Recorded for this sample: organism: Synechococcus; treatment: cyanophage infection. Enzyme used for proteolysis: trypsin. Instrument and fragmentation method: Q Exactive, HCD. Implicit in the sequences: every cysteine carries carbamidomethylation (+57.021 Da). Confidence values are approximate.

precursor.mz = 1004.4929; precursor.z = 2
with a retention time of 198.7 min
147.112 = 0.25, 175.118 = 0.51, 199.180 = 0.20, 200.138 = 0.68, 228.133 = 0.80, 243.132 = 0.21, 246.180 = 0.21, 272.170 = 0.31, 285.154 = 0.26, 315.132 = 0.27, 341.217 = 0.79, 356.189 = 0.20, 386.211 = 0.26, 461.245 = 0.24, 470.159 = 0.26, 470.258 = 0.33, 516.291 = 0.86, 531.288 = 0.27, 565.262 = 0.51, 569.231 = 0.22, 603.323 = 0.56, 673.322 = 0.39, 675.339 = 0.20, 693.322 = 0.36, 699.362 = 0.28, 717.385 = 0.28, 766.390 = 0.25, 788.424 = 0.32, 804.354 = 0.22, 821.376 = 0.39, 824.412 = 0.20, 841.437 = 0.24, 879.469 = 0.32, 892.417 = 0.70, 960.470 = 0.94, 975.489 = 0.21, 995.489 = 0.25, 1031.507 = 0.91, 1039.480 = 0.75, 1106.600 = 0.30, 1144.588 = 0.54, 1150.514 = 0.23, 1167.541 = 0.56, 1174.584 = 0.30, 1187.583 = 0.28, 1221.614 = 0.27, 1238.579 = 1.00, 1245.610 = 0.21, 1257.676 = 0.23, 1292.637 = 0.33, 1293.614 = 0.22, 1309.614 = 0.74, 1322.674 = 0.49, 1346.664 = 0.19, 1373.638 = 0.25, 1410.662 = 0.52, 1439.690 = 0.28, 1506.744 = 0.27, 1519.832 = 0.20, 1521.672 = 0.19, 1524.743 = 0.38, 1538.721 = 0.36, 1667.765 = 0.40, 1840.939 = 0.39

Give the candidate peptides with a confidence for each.
NLLEQTAAQFAQQGM[Oxidation]DVK
Conf.: confident
Could also be: n/a

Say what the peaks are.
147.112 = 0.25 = y1, 175.118 = 0.51 = unknown, 199.180 = 0.20 = unknown, 200.138 = 0.68 = a2, 228.133 = 0.80 = b2, 243.132 = 0.21 = int(LE), 246.180 = 0.21 = y2, 272.170 = 0.31 = unknown, 285.154 = 0.26 = unknown, 315.132 = 0.27 = unknown, 341.217 = 0.79 = b3, 356.189 = 0.20 = unknown, 386.211 = 0.26 = unknown, 461.245 = 0.24 = unknown, 470.159 = 0.26 = unknown, 470.258 = 0.33 = b4, 516.291 = 0.86 = unknown, 531.288 = 0.27 = unknown, 565.262 = 0.51 = y5, 569.231 = 0.22 = unknown, 603.323 = 0.56 = unknown, 673.322 = 0.39 = unknown, 675.339 = 0.20 = unknown, 693.322 = 0.36 = y6, 699.362 = 0.28 = b6, 717.385 = 0.28 = unknown, 766.390 = 0.25 = unknown, 788.424 = 0.32 = unknown, 804.354 = 0.22 = y7-17, 821.376 = 0.39 = y7, 824.412 = 0.20 = b8-17, 841.437 = 0.24 = b8, 879.469 = 0.32 = unknown, 892.417 = 0.70 = y8, 960.470 = 0.94 = unknown, 975.489 = 0.21 = y9-64, 995.489 = 0.25 = parent-18(2+), 1031.507 = 0.91 = unknown, 1039.480 = 0.75 = y9, 1106.600 = 0.30 = unknown, 1144.588 = 0.54 = unknown, 1150.514 = 0.23 = y10-17, 1167.541 = 0.56 = y10, 1174.584 = 0.30 = y11-64, 1187.583 = 0.28 = unknown, 1221.614 = 0.27 = unknown, 1238.579 = 1.00 = y11, 1245.610 = 0.21 = y12-64, 1257.676 = 0.23 = unknown, 1292.637 = 0.33 = unknown, 1293.614 = 0.22 = unknown, 1309.614 = 0.74 = y12, 1322.674 = 0.49 = unknown, 1346.664 = 0.19 = y13-64, 1373.638 = 0.25 = unknown, 1410.662 = 0.52 = y13, 1439.690 = 0.28 = unknown, 1506.744 = 0.27 = unknown, 1519.832 = 0.20 = unknown, 1521.672 = 0.19 = unknown, 1524.743 = 0.38 = unknown, 1538.721 = 0.36 = y14, 1667.765 = 0.40 = y15, 1840.939 = 0.39 = unknown

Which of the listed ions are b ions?
b2, b3, b4, b6 and b8.

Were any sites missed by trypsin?
No site was missed.